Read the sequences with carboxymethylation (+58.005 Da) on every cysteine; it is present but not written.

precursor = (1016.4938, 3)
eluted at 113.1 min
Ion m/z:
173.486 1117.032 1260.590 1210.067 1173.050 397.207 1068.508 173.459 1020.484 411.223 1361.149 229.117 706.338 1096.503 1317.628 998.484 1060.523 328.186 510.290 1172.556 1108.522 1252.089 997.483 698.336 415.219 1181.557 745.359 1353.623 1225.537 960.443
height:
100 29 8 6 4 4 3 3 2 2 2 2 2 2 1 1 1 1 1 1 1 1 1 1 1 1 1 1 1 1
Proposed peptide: LDVSITGEPPPVATWMKEDEVFSGTEGR (prob. 90%)
Intensity explained: 36%
Bonds covered: 11 of 27
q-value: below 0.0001
Order taken from the database: L1-D2, P10-M16, D19-R28
Marked peaks: b2 = 229.12 | b3 = 328.19 | b4-H2O = 397.21 | b4 = 415.22 | b5-H2O = 510.29 | y19++ = 1068.51 | y10 = 1096.50 | y20-NH3++ = 1108.52 | y20++ = 1117.03 | y21-H2O++ = 1172.56 | y21-NH3++ = 1173.05 | y21++ = 1181.56 | y22++ = 1210.07 | y11 = 1225.54 | y23-NH3++ = 1252.09 | y23++ = 1260.59 | y12 = 1353.62

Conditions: This one is from Sus scrofa. Sample conditions: material: vocal fold; treatment: native (not decellularized). The digest was prepared with trypsin. Instrument = Orbitrap Fusion.